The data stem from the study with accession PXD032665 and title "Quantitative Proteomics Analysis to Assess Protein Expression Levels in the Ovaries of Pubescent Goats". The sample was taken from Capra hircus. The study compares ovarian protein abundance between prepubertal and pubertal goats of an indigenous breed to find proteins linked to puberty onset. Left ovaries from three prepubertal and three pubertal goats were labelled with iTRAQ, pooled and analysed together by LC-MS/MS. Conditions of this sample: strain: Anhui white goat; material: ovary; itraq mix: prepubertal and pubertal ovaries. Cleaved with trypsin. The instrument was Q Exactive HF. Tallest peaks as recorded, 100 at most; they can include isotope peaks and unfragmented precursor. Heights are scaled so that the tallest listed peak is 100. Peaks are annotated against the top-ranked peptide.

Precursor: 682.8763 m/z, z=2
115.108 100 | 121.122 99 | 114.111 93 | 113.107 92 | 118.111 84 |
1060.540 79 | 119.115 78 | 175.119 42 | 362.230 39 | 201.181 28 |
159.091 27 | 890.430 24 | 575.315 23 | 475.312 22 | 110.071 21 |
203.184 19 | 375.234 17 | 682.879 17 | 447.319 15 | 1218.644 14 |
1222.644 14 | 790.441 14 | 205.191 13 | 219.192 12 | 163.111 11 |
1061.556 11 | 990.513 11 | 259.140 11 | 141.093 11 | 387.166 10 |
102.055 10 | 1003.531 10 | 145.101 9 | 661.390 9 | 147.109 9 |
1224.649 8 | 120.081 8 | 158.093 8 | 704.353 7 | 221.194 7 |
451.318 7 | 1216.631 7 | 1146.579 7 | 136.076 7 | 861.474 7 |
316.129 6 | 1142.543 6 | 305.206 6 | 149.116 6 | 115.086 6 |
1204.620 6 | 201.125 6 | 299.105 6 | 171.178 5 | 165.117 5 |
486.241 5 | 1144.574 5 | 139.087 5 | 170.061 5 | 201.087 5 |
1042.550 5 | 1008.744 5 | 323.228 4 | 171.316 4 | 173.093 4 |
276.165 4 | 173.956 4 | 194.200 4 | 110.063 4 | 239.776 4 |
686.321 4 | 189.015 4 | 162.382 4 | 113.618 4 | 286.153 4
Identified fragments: Imm-E (102.055), reporter (113.107), reporter (114.111), reporter (115.108), reporter (118.111), reporter (119.115), reporter (121.122), y1-NH3+ (158.093), Imm-W (159.091), int EA-CO (173.093), y1+ (175.119), int EA (201.087), int VT (201.125), y2-NH3+ (259.140), y2+ (276.165), int WE (316.129), b1+ (362.230), y3+ (375.234), int WEA (387.166), a2+ (447.319), b2+ (475.312), y5+ (575.315), b3+ (661.390), parent++ (682.879), y6+ (704.353), b4+ (790.441), b5+ (861.474), y7+ (890.430), b6+ (990.513), y8+ (1003.531)
Candidate: (itraq8)-GIWEAEVTR, 99%
Mass error: -1.6 ppm | Intensity explained: 68% | Bonds covered: 8 of 8 | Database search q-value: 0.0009 | Observed mass: 1363.738 Da | Stretches of unproven order: none